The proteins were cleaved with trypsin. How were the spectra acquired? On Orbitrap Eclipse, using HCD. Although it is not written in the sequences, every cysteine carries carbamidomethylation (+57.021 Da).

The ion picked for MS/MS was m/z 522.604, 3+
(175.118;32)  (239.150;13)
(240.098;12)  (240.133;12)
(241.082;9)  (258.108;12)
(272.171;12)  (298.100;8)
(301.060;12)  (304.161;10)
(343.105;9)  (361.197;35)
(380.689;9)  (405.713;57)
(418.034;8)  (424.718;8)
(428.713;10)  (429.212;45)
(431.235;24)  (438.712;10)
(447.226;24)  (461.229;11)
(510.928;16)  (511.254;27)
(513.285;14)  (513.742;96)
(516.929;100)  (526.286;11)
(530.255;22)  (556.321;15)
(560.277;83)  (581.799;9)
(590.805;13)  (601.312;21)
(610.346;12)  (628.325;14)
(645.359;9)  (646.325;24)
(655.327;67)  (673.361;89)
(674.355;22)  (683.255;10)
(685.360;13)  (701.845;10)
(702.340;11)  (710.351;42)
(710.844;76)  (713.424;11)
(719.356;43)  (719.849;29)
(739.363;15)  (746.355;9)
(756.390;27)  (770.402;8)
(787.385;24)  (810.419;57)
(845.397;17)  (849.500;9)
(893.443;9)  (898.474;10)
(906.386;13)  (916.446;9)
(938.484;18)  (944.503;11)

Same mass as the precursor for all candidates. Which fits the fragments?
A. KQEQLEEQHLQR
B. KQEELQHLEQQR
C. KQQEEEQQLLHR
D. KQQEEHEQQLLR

Choice B (KQEELQHLEQQR). Matched b and y fragment ions: 7 for A, 15 for B, 3 for C and 3 for D.

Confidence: 99%
Fragment assignments:
ion	m/z
y1+	175.118
b2-H2O+	239.150
int. QE-H2O	240.098
b2-NH3+	240.133
int. QE	258.108
y6++	405.713
y3+	431.235
b7-NH3++	438.712
b7++	447.226
y7-NH3++	461.229
precursor-NH3+++	516.929
y8++	526.286
y4+	560.277
y9-H2O++	581.799
y9++	590.805
b5+	628.325
y10-H2O++	646.325
y10++	655.327
y5+	673.361
y11-H2O++	710.351
y11-NH3++	710.844
y11++	719.356
b6-NH3+	739.363
b6+	756.390
y6+	810.419
b7+	893.443
y7+	938.484